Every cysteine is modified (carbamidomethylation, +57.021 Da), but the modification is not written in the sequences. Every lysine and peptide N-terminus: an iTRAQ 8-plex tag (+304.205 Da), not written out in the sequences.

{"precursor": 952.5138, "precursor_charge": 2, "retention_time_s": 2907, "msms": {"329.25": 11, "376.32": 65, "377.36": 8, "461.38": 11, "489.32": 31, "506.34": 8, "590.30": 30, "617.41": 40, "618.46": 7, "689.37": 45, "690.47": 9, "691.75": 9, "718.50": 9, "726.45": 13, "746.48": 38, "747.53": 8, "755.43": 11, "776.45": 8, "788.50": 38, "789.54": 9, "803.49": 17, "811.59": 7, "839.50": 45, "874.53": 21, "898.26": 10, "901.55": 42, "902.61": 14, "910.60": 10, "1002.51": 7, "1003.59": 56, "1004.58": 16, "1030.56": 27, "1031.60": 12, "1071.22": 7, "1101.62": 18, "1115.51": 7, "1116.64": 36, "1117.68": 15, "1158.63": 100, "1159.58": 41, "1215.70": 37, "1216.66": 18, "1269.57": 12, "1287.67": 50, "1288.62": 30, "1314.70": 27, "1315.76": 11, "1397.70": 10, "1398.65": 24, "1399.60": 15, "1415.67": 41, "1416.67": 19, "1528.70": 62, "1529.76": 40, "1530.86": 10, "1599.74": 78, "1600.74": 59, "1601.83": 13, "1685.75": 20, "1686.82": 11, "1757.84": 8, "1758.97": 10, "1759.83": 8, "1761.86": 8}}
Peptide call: ALQEGAEIVVCTPGR [99%]
Theoretical neutral mass: 1903.0140 Da; Precursor neutral mass: 1903.013 Da; Stretches of unproven order: C11-T12, P13-R15
Interpreted peaks: [(329.25, "y3"), (376.32, "b1"), (377.36, "b1 iso1"), (461.38, "a2"), (489.32, "b2"), (590.30, "y5"), (617.41, "b3"), (618.46, "b3 iso1"), (689.37, "y6"), (690.47, "y6 iso1"), (718.50, "a4"), (746.48, "b4"), (747.53, "b4 iso1"), (788.50, "y7"), (789.54, "y7 iso1"), (803.49, "b5"), (874.53, "b6"), (901.55, "y8"), (902.61, "y8 iso1"), (1003.59, "b7"), (1004.58, "b7 iso1"), (1030.56, "y9"), (1031.60, "y9 iso1"), (1101.62, "y10"), (1116.64, "b8"), (1117.68, "b8 iso1"), (1158.63, "y11"), (1159.58, "y11 iso1"), (1215.70, "b9"), (1216.66, "b9 iso1"), (1269.57, "y12-H2O"), (1287.67, "y12"), (1288.62, "y12 iso1"), (1314.70, "b10"), (1315.76, "b10 iso1"), (1397.70, "y13-H2O"), (1398.65, "y13-NH3"), (1399.60, "y13-NH3 iso1"), (1415.67, "y13"), (1416.67, "y13 iso1"), (1528.70, "y14"), (1529.76, "y14 iso1")]

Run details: The biological material was derived from Rattus rattus. Recorded for this sample: material: INS-1E insulinoma cells; strain: INS-1E. Protease used: trypsin. Fragmentation: CID; instrument: LTQ Orbitrap Velos. MS2 resolution: low (0.5 m/z tolerance).